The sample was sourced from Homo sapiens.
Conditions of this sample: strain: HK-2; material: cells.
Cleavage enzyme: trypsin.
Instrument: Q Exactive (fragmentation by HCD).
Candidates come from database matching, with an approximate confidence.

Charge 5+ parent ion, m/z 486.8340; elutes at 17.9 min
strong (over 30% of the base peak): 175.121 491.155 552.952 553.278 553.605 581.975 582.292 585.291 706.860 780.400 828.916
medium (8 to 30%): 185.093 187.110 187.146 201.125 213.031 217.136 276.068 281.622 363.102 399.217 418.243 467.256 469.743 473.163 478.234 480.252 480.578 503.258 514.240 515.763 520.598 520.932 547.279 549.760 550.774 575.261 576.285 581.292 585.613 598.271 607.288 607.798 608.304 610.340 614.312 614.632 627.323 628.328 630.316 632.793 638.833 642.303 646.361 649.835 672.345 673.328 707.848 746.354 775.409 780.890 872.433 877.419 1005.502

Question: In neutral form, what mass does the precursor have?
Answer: Mass (neutral) 2429.134 Da, computed as (m/z − 1.00728) × 5.

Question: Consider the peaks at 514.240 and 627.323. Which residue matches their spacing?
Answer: A difference of 113.083 is observed; it matches leucine or isoleucine (L/I), residue mass 113.084.

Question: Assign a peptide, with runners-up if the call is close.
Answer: AGSC(+57.02)DVPSPFNHRPGSHLDSHR
Assignment confidence: secure, 99%

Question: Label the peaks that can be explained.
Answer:
ion	m/z
y1	175.121
y3	399.217
y4	514.240
y5	627.323
y9	1005.502
y9(2+)	503.258
y10(2+)	581.292
y11(2+)	649.835
y12(2+)	706.860
y13(2+)	780.400
y13(3+)	520.598
y14(2+)	828.916
y14(3+)	552.952
y15(2+)	872.433
y16(3+)	614.312
b5	491.155
int(SC(+57.02)D)	363.102
int(PGSHLD)	607.288
y13(3+) iso1	520.932

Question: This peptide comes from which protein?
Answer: Drebrin (DBN1, Q16643), residues 305 to 326.